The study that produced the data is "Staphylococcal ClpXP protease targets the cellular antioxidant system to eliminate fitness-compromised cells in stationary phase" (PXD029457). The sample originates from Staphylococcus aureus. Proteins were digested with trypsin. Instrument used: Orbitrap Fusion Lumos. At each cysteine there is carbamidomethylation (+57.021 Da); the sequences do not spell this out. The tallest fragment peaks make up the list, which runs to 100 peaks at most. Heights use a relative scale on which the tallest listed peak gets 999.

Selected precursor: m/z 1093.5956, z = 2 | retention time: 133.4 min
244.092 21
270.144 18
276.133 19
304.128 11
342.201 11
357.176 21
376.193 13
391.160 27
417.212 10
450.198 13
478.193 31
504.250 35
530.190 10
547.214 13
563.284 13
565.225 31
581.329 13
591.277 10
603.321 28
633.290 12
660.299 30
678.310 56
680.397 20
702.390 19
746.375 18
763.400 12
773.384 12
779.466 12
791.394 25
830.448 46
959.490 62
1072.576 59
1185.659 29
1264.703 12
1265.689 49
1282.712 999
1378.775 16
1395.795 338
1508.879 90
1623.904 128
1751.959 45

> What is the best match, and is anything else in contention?
  ISSFQDILPLLEQVVQSNR 0.99

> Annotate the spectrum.
QD internal at 244.092, b3-H2O at 270.144, FQ internal at 276.133, DIL internal at 342.201, QDI internal at 357.176, y3 at 376.193, FQD internal at 391.160, b4-H2O at 417.212, SSFQ internal at 450.198, SFQD internal at 478.193, y4 at 504.250, b5 at 563.284, PLLEQ internal at 581.329, y5 at 603.321, b6-H2O at 660.299, b6 at 678.310, PLLEQV internal at 680.397, y6 at 702.390, a7 at 763.400, b7-H2O at 773.384, b7 at 791.394, y7 at 830.448, y8 at 959.490, y9 at 1072.576, y10 at 1185.659, y11-H2O at 1264.703, y11-NH3 at 1265.689, y11 at 1282.712, y12-NH3 at 1378.775, y12 at 1395.795, y13 at 1508.879, y14 at 1623.904, y15 at 1751.959